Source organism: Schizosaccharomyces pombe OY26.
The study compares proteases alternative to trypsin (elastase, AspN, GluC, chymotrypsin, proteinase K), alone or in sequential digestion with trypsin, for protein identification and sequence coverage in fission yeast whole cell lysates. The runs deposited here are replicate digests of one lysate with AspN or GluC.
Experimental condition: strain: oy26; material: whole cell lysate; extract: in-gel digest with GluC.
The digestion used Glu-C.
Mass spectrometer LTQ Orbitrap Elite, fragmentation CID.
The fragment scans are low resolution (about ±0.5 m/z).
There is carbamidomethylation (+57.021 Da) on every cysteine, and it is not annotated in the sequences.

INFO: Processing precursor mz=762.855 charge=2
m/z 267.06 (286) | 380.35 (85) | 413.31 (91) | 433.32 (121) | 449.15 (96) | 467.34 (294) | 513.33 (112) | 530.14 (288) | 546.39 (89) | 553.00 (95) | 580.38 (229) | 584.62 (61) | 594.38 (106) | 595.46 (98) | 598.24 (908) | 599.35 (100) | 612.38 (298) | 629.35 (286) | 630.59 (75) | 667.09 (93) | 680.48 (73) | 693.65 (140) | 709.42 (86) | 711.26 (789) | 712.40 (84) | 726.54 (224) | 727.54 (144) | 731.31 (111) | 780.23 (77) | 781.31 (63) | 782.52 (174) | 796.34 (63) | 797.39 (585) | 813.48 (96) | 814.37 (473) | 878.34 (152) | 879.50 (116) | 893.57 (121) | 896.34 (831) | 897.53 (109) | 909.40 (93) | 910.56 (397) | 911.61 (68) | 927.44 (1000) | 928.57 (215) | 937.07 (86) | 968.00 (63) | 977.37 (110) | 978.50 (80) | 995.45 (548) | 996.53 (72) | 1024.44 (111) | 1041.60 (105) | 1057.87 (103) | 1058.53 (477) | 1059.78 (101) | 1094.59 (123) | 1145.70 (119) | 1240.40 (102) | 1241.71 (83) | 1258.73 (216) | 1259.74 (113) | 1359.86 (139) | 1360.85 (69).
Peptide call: NNSDVVNAIMSLTM[Oxidation] [very high]
Calculated monoisotopic mass: 1523.6960 Da
Matched intensity: 72%
Backbone bonds with an ion: 9 of 13
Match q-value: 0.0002
Source protein: Nascent polypeptide-associated complex subunit alpha (egd2, P87147)
Location: 160-173
Species: Schizosaccharomyces pombe
Precursor neutral mass: 1523.695 Da
Residues whose order the peaks leave open: N1-D4, T13-M14
Fragment assignments: 267.06 y2 | 380.35 y3 | 413.31 b4-H2O | 449.15 y4-H2O | 467.34 y4 | 513.33 b5-NH3 | 530.14 b5 | 598.24 y5 | 599.35 y5 iso1 | 612.38 b6-NH3 | 629.35 b6 | 711.26 y6 | 712.40 y6 iso1 | 782.52 y7 | 796.34 b8-H2O | 797.39 b8-NH3 | 814.37 b8 | 878.34 y8-H2O | 896.34 y8 | 897.53 y8 iso1 | 909.40 b9-H2O | 927.44 b9 | 928.57 b9 iso1 | 995.45 y9 | 996.53 y9 iso1 | 1041.60 b10-NH3 | 1058.53 b10 | 1094.59 y10 | 1145.70 b11 | 1241.71 b12-NH3 | 1258.73 b12 | 1259.74 b12 iso1